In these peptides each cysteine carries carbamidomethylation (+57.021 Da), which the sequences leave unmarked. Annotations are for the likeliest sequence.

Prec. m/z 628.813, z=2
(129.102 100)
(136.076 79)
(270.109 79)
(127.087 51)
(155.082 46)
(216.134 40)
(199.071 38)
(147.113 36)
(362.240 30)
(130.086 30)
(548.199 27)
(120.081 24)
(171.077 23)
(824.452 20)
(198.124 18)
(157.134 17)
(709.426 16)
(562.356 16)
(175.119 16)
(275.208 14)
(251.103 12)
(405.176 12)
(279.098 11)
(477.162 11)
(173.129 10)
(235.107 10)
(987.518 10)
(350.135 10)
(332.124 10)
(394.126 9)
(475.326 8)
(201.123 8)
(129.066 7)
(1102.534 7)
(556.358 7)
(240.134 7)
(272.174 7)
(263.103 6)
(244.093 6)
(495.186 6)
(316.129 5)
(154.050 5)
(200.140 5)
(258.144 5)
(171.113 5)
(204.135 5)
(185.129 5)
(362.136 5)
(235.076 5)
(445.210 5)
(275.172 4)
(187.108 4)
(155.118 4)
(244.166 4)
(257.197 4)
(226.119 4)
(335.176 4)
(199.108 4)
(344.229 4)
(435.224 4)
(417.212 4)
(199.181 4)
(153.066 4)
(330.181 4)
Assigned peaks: 147.113 y1 +K, 275.208 y2 +K, 362.240 y3 +S, 475.326 y4 +I, 562.356 y5 +S, 709.426 y6 +F, 824.452 y7 +D, 987.518 y8 +Y, 1102.534 y9 +D, 155.082 b2 +[Delta:H(2)C(2)]-AG, 270.109 b3 +D, 548.199 b5 +YD, 129.102 y1-H2O, 130.086 y1-NH3, 257.197 y2-H2O, 344.229 y3-H2O, 127.087 a2, 173.129 internal SI-CO, 198.124 internal SK-H2O, 201.123 internal SI, 216.134 internal SK, 235.107 internal FS, 251.103 internal DY-CO, 263.103 internal DF, 279.098 internal DY, 332.124 internal DFS-H2O, 350.135 internal DFS, 394.126 internal DYD, 435.224 internal FSIS, 120.081 imm. F, 136.076 imm. Y
Possible peptides:
- [Delta:H(2)C(2)]-AGDYDFSISKK	0.85
Mods: an acetaldehyde adduct on the N-terminus | Monoisotopic mass: 1255.6085 Da | Intensity explained: 75% | Protein match: Serine protease (TDE_1728, Q73LY4) | Taxon: Treponema denticola | Neutral mass: 1255.611 Da | Residues whose order the peaks leave open: A1-G2

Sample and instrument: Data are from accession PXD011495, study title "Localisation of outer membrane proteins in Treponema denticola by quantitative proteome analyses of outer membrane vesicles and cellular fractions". Taxonomy: Treponema denticola ATCC 35405. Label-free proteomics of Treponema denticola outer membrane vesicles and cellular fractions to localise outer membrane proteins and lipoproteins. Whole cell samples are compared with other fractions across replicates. Sample details: strain: ATCC 35405. The digest was prepared with trypsin. MS instrument: Q Exactive | fragmentation: HCD.